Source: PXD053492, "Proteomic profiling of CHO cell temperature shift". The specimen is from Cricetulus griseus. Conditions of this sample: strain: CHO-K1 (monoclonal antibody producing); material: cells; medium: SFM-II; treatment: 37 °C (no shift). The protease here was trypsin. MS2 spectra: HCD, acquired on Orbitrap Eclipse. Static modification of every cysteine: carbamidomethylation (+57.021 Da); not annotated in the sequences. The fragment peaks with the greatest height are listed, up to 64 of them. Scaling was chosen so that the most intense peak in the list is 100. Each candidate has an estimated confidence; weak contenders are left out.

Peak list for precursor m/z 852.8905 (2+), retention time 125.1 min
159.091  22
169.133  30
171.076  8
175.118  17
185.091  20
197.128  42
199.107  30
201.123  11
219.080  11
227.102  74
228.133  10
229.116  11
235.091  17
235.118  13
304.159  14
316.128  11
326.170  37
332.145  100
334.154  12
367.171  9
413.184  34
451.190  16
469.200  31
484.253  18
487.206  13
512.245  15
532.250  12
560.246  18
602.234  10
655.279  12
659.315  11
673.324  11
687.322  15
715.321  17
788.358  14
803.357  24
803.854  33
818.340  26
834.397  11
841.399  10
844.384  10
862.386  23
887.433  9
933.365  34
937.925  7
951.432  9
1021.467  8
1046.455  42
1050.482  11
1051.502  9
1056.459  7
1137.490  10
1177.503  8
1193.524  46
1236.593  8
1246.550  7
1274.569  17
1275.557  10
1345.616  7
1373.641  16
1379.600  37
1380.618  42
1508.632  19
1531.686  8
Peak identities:
- 159.091: imm W
- 169.133: a2
- 185.091: int(PS)
- 197.128: b2
- 199.107: int(PE-CO)
- 201.123: int(LD-CO)
- 227.102: int(PE)
- 229.116: int(LD)
- 235.091: y2
- 235.118: int(HP)
- 316.128: int(EW)
- 326.170: b3
- 332.145: y3
- 334.154: int(WF)
- 413.184: int(PEW)
- 451.190: y4-H2O
- 469.200: y4
- 484.253: a4
- 487.206: int(YWH)
- 512.245: b4
- 560.246: int(PEWF)
- 602.234: int(DYWH)
- 655.279: y5
- 659.315: b5
- 687.322: b10²⁺
- 788.358: int(PEWFLD)
- 803.357: y12²⁺
- 803.854: y12²⁺ M+1
- 818.340: y6
- 844.384: precursor-NH3²⁺
- 887.433: b7
- 933.365: y7
- 1046.455: y8
- 1050.482: b8
- 1193.524: y9
- 1236.593: b9
- 1373.641: b10
- 1379.600: y10
- 1508.632: y11
Sequence: VPEWFLDYWHPSE, 0.99
PTMs: none
Molecular formula: C84H105N17O22
Cleavage: one end was not made by the enzyme
Order not shown by the fragments: S12-E13